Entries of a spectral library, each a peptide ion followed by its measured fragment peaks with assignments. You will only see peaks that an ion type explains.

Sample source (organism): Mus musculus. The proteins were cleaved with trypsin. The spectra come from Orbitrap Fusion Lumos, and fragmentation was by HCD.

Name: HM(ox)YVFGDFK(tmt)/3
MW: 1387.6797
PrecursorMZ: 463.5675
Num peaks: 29
120.081 999 imm(F)
136.076 37 imm(Y)
173.056 13 internal GD
177.102 13 internal FG-CO
205.097 22 internal FG
221.103 125 b2-CH4SO+
230.170 150 tag ion
235.144 11 internal YV-CO
262.176 16 y2++
263.139 15 internal YV
283.111 28 internal M(ox)Y-CO
285.102 243 b2+
311.106 42 internal M(ox)Y
320.124 30 internal FGD
359.250 17 y1-NH3+
376.276 699 y1+
384.167 132 b3-CH4SO+
410.175 42 internal M(ox)YV
420.170 12 a3+
430.155 69 b3-H2O+
448.165 163 b3+
483.236 38 b4-CH4SO+
519.239 71 a4+
523.345 267 y2+
547.234 143 b4+
620.361 16 y3-H2O+
638.371 51 y3+
677.382 42 y4-H2O+
695.393 100 y4+
Certainty: confident, 98%

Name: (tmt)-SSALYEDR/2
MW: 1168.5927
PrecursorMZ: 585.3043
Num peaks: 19
136.076 307 imm(Y)
158.092 166 y1-NH3+
175.119 999 y1+
230.170 567 tag ion
273.119 132 y2-NH3+
289.207 74 a1+
290.146 447 y2+
317.202 125 b1+
376.240 61 a2+
404.234 115 b2+
447.276 101 a3+
475.271 376 b3+
560.360 74 a4+
582.252 41 y4+
588.355 606 b4+
751.418 159 b5+
852.469 43 a6+
853.405 58 y7+
880.461 78 b6+
Certainty: confident, 99%

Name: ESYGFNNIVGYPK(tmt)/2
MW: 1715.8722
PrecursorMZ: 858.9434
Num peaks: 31
120.081 63 imm(F)
136.076 123 imm(Y)
177.102 30 internal GF-CO
199.071 17 b2-H2O+
205.097 17 internal GF
217.082 11 b2+
221.092 18 internal YG
229.093 54 internal NN
230.170 114 tag ion
262.119 31 internal FN
308.124 18 internal SYG
319.141 15 internal GFN
342.177 30 internal NNI
362.135 48 b3-H2O+
376.162 18 internal FNN
376.276 110 y1+
419.156 66 b4-H2O+
433.183 17 internal GFNN
473.329 999 y2+
482.203 23 internal YGFN
566.224 23 b5-H2O+
636.392 99 y3+
681.251 12 b6-NH3+
693.413 409 y4+
792.482 377 y5+
794.310 21 b7-H2O+
795.295 22 b7-NH3+
905.565 70 y6+
907.393 14 b8-H2O+
1019.608 34 y7+
1133.650 26 y8+
Certainty: confident, 99%

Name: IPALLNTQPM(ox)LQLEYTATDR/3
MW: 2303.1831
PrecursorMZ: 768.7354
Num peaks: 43
136.076 87 imm(Y)
141.102 61 internal PA-CO
169.097 179 internal PA
175.119 391 y1+
183.149 51 a2+
211.144 90 b2+
230.114 57 internal TQ
242.150 99 internal LQ
243.134 54 internal LE
245.096 534 internal PM(ox)
265.119 70 internal YT
273.120 68 y2-NH3+
282.182 403 b3+
358.180 143 internal PM(ox)L
367.271 178 a4+
374.168 75 y3-NH3+
391.194 91 y3+
395.266 330 b4+
462.232 164 y4+
480.355 63 a5+
486.239 139 internal QPM(ox)L
508.350 137 b5+
509.309 124 internal PALLN
563.279 300 y5+
610.356 56 internal PALLNT
622.393 206 b6+
705.430 121 b7-H2O+
723.441 116 b7+
726.342 720 y6+
833.489 155 b8-H2O+
834.473 187 b8-NH3+
837.374 164 y7-H2O+
851.499 570 b8+
855.385 819 y7+
950.459 61 y8-H2O+
968.469 999 y8+
1078.518 98 y9-H2O+
1079.502 244 y9-NH3+
1095.587 90 b10+
1096.527 405 y9+
1209.611 418 y10+
1292.648 95 y11-CH4SO+
1389.700 232 y12-CH4SO+
Certainty: probable, 95%
Also possible: IPALLNTQP(ox)MLQLEYTATDR (unlikely, 5%)

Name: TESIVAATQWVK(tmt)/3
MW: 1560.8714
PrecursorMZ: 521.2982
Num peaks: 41
143.118 22 internal VA-CO
155.082 26 internal AT-H2O
159.092 484 imm(W)
171.113 47 internal VA
173.092 23 internal AT
173.128 102 internal SI-CO
201.123 89 internal SI
203.103 264 a2+
212.103 33 internal TQ-H2O
230.114 75 internal TQ
230.170 112 tag ion
231.098 210 b2+
242.150 24 internal VAA
282.181 29 internal SIV-H2O
300.119 168 b3-H2O+
300.192 82 internal SIV
312.156 31 internal ESI-H2O
318.130 119 b3+
322.702 60 y3-NH3++
330.166 19 internal ESI
343.198 22 internal VAAT
359.249 21 y1-NH3+
371.229 40 internal SIVA
376.276 999 y1+
403.219 30 a4+
413.203 117 b4-H2O+
431.214 48 b4+
475.344 939 y2+
512.272 48 b5-H2O+
530.282 40 b5+
583.309 64 b6-H2O+
601.319 38 b6+
644.398 22 y3-NH3+
654.346 27 b7-H2O+
661.423 668 y3+
755.394 19 b8-H2O+
772.455 128 y4-NH3+
789.482 68 y4+
890.529 50 y5+
961.567 29 y6+
1032.603 23 y7+
Certainty: confident, 99%

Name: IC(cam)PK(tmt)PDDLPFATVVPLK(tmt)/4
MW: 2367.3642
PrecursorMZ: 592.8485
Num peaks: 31
120.081 50 imm(F)
133.043 22 imm(C(cam))
183.149 74 internal LP-CO
211.144 23 internal LP
217.133 111 internal PF-CO
230.170 152 tag ion
245.128 106 internal PF
246.127 25 a2+
274.122 85 b2+
293.710 160 y3++
316.166 69 internal PFA
328.114 72 internal PDD
376.276 427 y1+
417.213 23 internal PFAT
441.198 46 internal PDDL
455.318 107 internal PK(tmt)
489.360 281 y2+
519.268 23 b7-H2O++
528.274 51 b7++
584.816 76 b8++
586.413 999 y3+
615.348 73 internal C(cam)PK(tmt)
667.398 36 internal PK(tmt)PD
685.481 64 y4+
728.433 81 b4+
782.425 130 internal PK(tmt)PDD
895.508 182 internal PK(tmt)PDDL
1055.539 168 b7+
1140.630 44 a8+
1168.623 137 b8+
1169.625 142 b8+ 13C
Certainty: confident, 99%